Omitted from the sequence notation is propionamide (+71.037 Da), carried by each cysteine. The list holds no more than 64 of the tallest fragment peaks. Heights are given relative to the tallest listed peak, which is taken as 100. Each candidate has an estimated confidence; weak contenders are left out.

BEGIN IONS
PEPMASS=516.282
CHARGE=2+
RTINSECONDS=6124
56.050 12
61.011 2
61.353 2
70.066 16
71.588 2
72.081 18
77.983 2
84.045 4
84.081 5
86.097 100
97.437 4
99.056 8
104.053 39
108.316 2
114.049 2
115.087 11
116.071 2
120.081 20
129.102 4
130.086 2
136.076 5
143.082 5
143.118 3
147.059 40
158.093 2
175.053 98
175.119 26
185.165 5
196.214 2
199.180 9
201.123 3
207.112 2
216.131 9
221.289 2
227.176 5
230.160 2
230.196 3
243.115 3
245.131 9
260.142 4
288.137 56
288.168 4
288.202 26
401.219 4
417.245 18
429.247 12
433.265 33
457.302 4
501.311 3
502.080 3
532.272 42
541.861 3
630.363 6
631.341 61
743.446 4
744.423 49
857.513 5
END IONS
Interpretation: (carb)-MLLVDELR
ID confidence: 0.90
Bonds covered: 7 of 7
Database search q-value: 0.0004
Source protein: ADP-ribosylation factor 4 (ARF4, P18085)
Residues: 110-117
Precursor neutral mass: 1030.549 Da
Residues whose order the peaks leave open: none
Peaks accounted for:
imm(V) 72.081
imm(E-H2O) 84.045
imm(L/I) 86.097
imm(M) 104.053
a1 147.059
y1-NH3 158.093
b1 175.053
y1 175.119
int. LL-CO 199.180
int. LL 227.176
a2 260.142
b2 288.137
y2 288.202
b3 401.219
y3 417.245
y4 532.272
y5 631.341
y6 744.423
y7 857.513

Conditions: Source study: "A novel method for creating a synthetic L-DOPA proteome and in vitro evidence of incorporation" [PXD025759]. Species sampled: Homo sapiens. Experimental condition: strain: SH-SY5Y; material: cell lysate tryptic digest (pooled, untreated cells); treatment: none (unconverted control digest); dose: none. The sample was digested using trypsin. What were the spectra measured on? Q Exactive.